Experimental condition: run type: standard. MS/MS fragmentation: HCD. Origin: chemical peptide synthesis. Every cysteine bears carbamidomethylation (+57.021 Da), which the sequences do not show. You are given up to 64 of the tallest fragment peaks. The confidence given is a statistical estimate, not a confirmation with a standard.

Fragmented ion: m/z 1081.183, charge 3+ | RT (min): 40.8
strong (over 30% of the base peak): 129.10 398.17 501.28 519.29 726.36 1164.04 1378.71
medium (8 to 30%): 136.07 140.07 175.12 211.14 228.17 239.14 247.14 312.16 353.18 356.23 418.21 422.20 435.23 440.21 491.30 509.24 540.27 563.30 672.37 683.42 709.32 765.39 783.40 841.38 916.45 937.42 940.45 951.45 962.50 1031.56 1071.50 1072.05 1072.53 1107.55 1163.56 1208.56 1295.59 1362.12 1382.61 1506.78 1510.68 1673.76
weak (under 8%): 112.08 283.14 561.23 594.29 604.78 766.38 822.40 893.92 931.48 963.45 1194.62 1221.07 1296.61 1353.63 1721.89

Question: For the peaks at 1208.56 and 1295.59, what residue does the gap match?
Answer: Gap: 87.03 | Match: serine (S) | Residue mass: 87.03

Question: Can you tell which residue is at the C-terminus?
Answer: Arginine, symbol R.

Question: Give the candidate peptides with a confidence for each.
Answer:
1. AGVKYPGQDPVDLDIYQSSHMVDYQPYR	99%

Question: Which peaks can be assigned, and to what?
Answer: imm(Y) = 136.07 | y1 = 175.12 | int VK = 228.17 | int PGQ = 283.14 | int DPV = 312.16 | b4 = 356.23 | int PGQD = 398.17 | y3-NH3 = 418.21 | y3 = 435.23 | int QDPV = 440.21 | a5 = 491.30 | b5-H2O = 501.28 | b5 = 519.29 | int PVDLD = 540.27 | y4 = 563.30 | int PGQDPV = 594.29 | y9(2+) = 604.78 | y5 = 726.36 | y6 = 841.38 | y14(2+) = 893.92 | b9 = 916.45 | y7 = 940.45 | y8 = 1071.50 | y19(2+) = 1163.56 | y9 = 1208.56 | y20(2+) = 1221.07 | y10 = 1295.59 | y23-NH3(2+) = 1353.63 | y23(2+) = 1362.12 | y11 = 1382.61 | y12 = 1510.68 | y13 = 1673.76

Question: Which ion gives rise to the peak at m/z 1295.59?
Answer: mz=1295.59; ion=y10; description=the last 10 residues (SHMVDYQPYR), charge 1+

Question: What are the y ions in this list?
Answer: y1, y3, y4, y5, y6, y7, y8, y9, y10, y11, y12, y13, y14, y19, y20 and y23.